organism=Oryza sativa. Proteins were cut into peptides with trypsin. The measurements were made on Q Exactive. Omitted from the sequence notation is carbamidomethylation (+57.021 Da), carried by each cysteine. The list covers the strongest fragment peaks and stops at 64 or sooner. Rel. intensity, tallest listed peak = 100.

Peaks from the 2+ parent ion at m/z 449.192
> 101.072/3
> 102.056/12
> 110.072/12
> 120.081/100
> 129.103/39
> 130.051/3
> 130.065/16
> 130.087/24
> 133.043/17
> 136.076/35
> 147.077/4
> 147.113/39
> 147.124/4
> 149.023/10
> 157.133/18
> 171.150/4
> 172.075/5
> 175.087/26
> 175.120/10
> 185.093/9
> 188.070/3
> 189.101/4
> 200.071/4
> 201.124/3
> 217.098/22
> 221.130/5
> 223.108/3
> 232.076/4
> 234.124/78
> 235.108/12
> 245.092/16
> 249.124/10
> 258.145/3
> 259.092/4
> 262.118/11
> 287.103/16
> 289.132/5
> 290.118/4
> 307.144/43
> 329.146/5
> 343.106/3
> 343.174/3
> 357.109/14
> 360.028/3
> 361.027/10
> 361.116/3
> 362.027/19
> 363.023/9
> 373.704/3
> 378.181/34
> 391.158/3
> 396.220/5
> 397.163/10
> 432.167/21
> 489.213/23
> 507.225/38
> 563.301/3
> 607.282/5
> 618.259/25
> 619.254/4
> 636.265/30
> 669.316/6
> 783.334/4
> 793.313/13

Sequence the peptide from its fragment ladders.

The precursor is at m/z 449.192, its charge is 2+, and its neutral mass is 896.369 Da.

y ions in order from the C-terminus, measured from water plus a proton (19.018):
y1 147.113: +128.095 = K
y2 307.144: +160.031 = C(+57.02)
y3 378.181: +71.037 = A
y4 507.225: +129.044 = E
y5 636.265: +129.040 = E
y6 783.334: +147.069 = F
End of the y ladder to MH+: 114.04 = N

The b ions, taken from the N-terminus, build up from a proton (1.007):
b2 262.118: +261.111 = perhaps F + N (order unknown)
b3 391.158: +129.040 = E

The peptide in the match is NFEEACK, at 896.370 Da by calculation.

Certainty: 99%
Labelled peaks: 102.06 [imm. E], 120.08 [imm. F], 129.10 [y1-18], 130.09 [y1-17], 133.04 [imm. C(cam)], 147.11 [y1], 232.08 [internal-AC], 234.12 [a2], 245.09 [b2-17], 259.09 [internal-EE], 262.12 [b2], 289.13 [y2-18], 290.12 [y2-17], 307.14 [y2], 343.11 [internal-EAC-18], 361.12 [internal-EAC], 378.18 [y3], 391.16 [b3], 489.21 [y4-18], 507.23 [y4], 618.26 [y5-18], 636.27 [y5], 783.33 [y6]